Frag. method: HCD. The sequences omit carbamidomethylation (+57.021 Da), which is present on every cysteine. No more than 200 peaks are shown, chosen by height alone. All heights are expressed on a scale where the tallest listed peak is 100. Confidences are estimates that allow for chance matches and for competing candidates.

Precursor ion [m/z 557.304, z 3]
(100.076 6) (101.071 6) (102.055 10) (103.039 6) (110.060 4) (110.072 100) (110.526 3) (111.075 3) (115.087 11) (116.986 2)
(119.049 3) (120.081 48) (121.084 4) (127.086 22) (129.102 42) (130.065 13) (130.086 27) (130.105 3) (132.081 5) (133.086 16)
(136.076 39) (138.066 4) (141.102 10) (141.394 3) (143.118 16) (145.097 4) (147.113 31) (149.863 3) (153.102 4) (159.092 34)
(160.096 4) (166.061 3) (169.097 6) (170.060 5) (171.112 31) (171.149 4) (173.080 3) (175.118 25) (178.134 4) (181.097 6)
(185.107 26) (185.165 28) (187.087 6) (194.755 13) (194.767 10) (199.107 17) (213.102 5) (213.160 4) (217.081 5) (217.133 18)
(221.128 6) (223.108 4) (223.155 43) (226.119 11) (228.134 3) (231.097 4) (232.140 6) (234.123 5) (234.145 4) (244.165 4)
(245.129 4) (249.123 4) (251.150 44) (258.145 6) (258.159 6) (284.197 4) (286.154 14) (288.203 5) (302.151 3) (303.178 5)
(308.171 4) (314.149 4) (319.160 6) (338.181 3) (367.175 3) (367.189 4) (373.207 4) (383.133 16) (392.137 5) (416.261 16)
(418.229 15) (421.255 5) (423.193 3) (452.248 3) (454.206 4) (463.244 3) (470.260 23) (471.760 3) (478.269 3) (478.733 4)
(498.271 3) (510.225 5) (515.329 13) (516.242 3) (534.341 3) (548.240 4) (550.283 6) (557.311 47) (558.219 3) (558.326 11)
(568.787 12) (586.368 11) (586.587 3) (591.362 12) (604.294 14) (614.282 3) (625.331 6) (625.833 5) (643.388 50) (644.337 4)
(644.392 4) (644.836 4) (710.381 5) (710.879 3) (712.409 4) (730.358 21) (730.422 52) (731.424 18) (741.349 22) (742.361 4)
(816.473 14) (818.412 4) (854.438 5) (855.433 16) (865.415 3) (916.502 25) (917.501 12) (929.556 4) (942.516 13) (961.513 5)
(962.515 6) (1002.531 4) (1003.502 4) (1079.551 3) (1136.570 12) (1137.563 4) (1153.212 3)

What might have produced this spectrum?
HLGILGPQLHADVGDK - high, 99%

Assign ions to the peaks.
- imm. Q, 101.071
- imm. H, 110.072
- imm. H isotope, 111.075
- y1-H2O, 129.102
- y1-NH3, 130.086
- y1-H2O isotope, 130.105
- y1, 147.113
- a2, 223.155
- b2, 251.150
- internal-LGI, 284.197
- b3, 308.171
- y3, 319.160
- y4, 418.229
- b4, 421.255
- b5, 534.341
- y11^2, 568.787
- b6, 591.362
- y6, 604.294
- y12^2, 625.331
- y12^2 isotope, 625.833
- y14^2, 710.381
- y14^2 isotope, 710.879
- y7, 741.349
- b8, 816.473
- y8, 854.438
- b9, 929.556
- y10, 1079.551
- y11, 1136.570
- y11 isotope, 1137.563